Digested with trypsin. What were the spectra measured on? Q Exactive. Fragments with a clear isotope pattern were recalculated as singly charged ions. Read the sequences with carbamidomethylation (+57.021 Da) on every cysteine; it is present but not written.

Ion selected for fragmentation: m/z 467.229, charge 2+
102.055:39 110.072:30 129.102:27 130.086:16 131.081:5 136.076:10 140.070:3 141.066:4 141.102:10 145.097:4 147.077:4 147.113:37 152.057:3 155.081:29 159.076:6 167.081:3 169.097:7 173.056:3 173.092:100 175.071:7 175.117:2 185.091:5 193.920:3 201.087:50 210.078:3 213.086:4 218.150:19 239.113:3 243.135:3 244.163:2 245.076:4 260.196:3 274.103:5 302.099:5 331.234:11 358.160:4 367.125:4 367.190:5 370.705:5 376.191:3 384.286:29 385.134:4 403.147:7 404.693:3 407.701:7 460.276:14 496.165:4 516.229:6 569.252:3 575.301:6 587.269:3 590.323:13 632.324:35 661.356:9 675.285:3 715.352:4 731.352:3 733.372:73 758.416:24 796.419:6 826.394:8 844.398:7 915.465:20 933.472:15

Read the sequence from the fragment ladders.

The precursor, m/z 467.229 with charge state 2+, has neutral mass 932.443 Da.

Stepping through the y ions from the C-terminus, beginning from water plus a proton (19.018):
y1 147.113: +128.095 = K
y2 218.150: +71.037 = A
y3 331.234: +113.084 = L/I
y4 460.276: +129.042 = E
y5 575.301: +115.025 = D
y6 632.324: +57.023 = G
y7 733.372: +101.048 = T
Between the last y ion and the whole peptide (MH+): 200.08 = a gap that may be A + E (this step gives no order)

Reading, N- to C-terminus: <gap 200.08>TGDELAK (unresolved stretches are given as masses). Any L could be I.

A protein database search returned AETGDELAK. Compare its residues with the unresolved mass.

The gap of 200.08 is AE, calculated 200.080.
Peptide mass: 932.445 Da (calculated).

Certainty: very strong
Ion assignments: 147.113 (y1), 218.150 (y2), 331.234 (y3), 460.276 (y4), 575.301 (y5), 632.324 (y6), 733.372 (y7), 367.190 (y7(2+)), 201.087 (b2), 129.102 (y1-H2O), 130.086 (y1-NH3), 844.398 (y8-H2O), 173.092 (a2), 131.081 (internal TG-CO), 141.066 (internal TG-H2O), 159.076 (internal TG), 173.056 (internal GD), 243.135 (internal EL), 245.076 (internal DE), 274.103 (internal TGD), 302.099 (internal GDE), 358.160 (internal DEL), 403.147 (internal ETGD), 102.055 (Imm-E)